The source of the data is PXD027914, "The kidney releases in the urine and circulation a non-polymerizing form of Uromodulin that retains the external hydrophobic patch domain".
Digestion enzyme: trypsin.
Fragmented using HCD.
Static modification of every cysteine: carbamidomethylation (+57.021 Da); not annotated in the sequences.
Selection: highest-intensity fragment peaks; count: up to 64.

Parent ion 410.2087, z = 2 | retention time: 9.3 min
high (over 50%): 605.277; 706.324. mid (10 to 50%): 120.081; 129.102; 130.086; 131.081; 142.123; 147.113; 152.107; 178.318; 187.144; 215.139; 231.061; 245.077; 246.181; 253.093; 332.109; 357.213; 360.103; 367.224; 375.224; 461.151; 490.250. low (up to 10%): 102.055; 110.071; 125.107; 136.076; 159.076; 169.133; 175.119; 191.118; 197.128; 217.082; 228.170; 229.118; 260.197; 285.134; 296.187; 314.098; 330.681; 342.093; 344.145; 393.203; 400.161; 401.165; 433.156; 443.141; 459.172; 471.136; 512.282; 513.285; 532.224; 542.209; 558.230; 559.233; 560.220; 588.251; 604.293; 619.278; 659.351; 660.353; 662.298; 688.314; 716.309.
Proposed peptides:
- LTDDEVK (90%)
Error: +0.8 ppm
Explained intensity: 67%
Bond coverage: 6 of 6
Neutral mass: 818.403 Da
Annotation: y6 = 706.32 | y5 = 605.28 | y1 = 147.11 | a2 = 187.14 | y2 = 246.18 | internal DDE = 360.10 | internal TDDE = 461.15 | y1-18 = 129.10 | y4 = 490.25 | internal TDD = 332.11 | y1-17 = 130.09 | b2 = 215.14 | y3 = 375.22 | y3-18 = 357.21 | internal DD = 231.06 | internal DE = 245.08 | internal DDE-18 = 342.09 | y6-18 = 688.31 | internal TD = 217.08 | internal DEV = 344.15 | y2-18 = 228.17 | internal DDEV = 459.17 | b2-18 = 197.13 | imm. E = 102.06 | internal TDD-18 = 314.10 | y5-17 = 588.25 | internal EV = 229.12